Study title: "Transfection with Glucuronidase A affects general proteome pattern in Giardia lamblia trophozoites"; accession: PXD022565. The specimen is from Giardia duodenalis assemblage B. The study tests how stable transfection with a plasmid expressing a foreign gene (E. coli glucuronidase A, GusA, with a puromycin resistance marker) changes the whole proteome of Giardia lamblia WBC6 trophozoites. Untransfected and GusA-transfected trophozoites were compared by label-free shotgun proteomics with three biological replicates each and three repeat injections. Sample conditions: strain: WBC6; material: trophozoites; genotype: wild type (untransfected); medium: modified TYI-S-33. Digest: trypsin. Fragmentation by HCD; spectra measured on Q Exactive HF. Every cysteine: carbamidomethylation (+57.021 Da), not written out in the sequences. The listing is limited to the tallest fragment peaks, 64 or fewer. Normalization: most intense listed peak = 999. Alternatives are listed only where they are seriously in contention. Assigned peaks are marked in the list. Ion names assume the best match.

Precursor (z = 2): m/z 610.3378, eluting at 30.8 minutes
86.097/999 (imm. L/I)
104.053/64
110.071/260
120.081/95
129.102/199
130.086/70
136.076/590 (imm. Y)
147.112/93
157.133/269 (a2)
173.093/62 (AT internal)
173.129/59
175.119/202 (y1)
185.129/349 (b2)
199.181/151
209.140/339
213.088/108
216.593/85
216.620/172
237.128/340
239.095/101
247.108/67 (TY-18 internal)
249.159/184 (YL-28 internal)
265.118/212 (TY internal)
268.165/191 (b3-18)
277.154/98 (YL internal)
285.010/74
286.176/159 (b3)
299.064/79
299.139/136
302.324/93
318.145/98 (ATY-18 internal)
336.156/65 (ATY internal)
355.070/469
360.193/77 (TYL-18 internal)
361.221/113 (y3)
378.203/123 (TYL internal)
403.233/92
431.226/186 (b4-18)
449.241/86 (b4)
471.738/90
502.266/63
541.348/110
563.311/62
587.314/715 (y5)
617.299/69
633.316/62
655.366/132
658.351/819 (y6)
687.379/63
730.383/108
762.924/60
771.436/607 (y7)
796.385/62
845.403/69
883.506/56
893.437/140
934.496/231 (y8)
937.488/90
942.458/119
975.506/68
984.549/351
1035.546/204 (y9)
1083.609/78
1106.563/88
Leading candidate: IATYLAPESVR
Confidence: 99%
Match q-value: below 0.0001; Measured neutral mass: 1218.661 Da; Order taken from the database: I1-A2, P7-E8, S9-V10